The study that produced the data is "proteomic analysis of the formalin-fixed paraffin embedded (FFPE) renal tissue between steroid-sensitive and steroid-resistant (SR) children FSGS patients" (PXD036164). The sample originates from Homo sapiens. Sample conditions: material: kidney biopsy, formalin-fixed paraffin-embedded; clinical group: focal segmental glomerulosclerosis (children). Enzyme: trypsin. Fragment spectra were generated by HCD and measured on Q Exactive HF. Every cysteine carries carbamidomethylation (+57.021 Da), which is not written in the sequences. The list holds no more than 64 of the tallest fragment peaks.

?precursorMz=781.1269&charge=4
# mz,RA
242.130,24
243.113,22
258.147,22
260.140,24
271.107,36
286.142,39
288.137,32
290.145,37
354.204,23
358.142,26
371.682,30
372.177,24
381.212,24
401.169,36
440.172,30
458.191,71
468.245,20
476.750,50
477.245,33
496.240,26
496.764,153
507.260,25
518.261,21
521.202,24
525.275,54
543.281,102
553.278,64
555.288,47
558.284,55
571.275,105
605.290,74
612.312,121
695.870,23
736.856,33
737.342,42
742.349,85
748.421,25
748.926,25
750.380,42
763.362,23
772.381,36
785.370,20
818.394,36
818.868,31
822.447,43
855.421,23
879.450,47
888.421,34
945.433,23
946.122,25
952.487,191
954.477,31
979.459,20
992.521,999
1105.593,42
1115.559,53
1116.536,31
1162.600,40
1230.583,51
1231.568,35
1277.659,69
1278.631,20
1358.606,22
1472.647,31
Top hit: unknown